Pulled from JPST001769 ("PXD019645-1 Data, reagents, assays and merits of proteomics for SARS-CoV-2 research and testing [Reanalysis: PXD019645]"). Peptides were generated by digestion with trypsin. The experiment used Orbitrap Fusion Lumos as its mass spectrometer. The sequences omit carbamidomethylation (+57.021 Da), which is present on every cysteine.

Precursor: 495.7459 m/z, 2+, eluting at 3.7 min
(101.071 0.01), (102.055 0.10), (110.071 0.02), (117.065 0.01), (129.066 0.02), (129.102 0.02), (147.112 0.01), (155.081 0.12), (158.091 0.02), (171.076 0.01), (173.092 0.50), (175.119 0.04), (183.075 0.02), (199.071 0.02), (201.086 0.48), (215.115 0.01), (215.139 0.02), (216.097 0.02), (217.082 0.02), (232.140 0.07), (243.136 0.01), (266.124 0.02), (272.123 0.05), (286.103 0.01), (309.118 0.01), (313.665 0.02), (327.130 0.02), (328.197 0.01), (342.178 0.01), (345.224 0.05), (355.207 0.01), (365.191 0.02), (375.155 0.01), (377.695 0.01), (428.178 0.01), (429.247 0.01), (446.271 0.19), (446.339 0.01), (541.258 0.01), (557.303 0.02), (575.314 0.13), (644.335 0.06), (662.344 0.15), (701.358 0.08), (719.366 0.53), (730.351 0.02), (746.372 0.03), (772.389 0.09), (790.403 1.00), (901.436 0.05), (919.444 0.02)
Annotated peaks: 101.07 (internal AG-CO), 102.06 (E immonium), 129.07 (internal AG), 158.09 (y1-NH3), 173.09 (a2), 175.12 (y1), 183.08 (b2-H2O), 199.07 (internal SE-H2O), 201.09 (b2), 215.12 (y2-NH3), 215.14 (internal TL), 216.10 (internal AGS), 217.08 (internal SE), 232.14 (y2), 272.12 (b3), 328.20 (y3-NH3), 345.22 (y3), 429.25 (y4-NH3), 446.27 (y4), 557.30 (y5-H2O), 575.31 (y5), 644.34 (y6-H2O), 662.34 (y6), 701.36 (y7-H2O), 719.37 (y7), 772.39 (y8-H2O), 790.40 (y8), 901.44 (y9-H2O), 919.44 (y9)
Top candidate: AEAGSETLGR
How sure: almost certain, 99%
PTMs: none
Elemental formula: C39H67N13O17
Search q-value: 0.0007
Observed mass: 989.477 Da
Order not shown by the fragments: none